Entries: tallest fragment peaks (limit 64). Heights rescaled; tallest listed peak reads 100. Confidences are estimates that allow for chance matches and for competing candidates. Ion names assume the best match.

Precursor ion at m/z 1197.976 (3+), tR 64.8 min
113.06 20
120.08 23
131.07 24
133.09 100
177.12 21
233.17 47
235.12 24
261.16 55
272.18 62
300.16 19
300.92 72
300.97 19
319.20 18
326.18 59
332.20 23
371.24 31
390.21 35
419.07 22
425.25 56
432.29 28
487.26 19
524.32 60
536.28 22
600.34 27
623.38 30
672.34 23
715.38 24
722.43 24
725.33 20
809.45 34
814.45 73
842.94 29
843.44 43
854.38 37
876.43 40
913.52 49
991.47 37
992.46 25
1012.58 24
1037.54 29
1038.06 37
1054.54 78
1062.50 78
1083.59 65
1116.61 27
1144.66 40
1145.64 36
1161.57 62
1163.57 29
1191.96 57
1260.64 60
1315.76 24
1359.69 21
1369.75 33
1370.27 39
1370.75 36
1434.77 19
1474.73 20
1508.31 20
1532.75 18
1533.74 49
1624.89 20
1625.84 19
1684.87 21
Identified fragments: 120.08: imm. F, 319.20: y3, 432.29: y4, 722.43: y13++, 725.33: b6, 854.38: b7, 1083.59: y29+++, 1116.61: y30+++, 1191.96: precursor-H2O+++, 1315.76: y12, 1369.75: y25++, 1474.73: b13-H2O, 1624.89: y29++
Possible peptides:
1. EDVPHFEPLNNLSQTQLADKTQDELLAILTAK (about even, 60%)
Neutral mass: 3590.906 Da

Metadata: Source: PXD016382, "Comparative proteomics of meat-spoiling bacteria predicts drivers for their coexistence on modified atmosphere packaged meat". Recorded for this sample: material: bacterial cells; medium: meat simulation medium; time: exponential growth phase. Digestion enzyme: trypsin. The measurements used Q Exactive HF-X as the mass spectrometer and HCD for fragmentation.